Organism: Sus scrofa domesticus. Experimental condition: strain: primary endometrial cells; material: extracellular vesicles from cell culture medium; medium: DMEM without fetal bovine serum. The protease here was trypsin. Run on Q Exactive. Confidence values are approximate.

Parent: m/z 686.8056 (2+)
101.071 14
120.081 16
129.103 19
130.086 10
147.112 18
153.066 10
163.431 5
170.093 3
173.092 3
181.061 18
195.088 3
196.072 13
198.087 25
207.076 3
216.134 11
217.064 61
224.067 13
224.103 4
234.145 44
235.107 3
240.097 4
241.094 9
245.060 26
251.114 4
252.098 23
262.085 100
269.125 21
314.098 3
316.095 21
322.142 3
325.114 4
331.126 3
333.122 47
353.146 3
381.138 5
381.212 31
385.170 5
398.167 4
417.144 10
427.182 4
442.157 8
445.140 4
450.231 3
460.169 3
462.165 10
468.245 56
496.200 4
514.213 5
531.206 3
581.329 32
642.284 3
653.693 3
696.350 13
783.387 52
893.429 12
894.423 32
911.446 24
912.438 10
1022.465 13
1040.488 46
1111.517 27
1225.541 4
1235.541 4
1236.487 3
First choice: M(ox)NAEQSDLSFSK (near certain)
Precursor mass error: -0.7 ppm
Share of listed intensity explained: 73%
Observed mass: 1371.597 Da
What each peak is: [(101.071, "imm. Q"), (120.081, "imm. F"), (129.103, "y1-H2O"), (130.086, "y1-NH3"), (147.112, "y1"), (198.087, "b2-CH4SO"), (216.134, "y2-H2O"), (234.145, "y2"), (235.107, "int. SF"), (245.060, "b2-NH3"), (262.085, "b2"), (269.125, "b3-CH4SO"), (316.095, "b3-NH3"), (322.142, "int. SFS"), (331.126, "int. QSD"), (333.122, "b3"), (381.212, "y3"), (398.167, "b4-CH4SO"), (445.140, "b4-NH3"), (450.231, "y4-H2O"), (460.169, "int. EQSD"), (462.165, "b4"), (468.245, "y4"), (581.329, "y5"), (696.350, "y6"), (783.387, "y7"), (893.429, "y8-H2O"), (894.423, "y8-NH3"), (911.446, "y8"), (1040.488, "y9"), (1111.517, "y10")]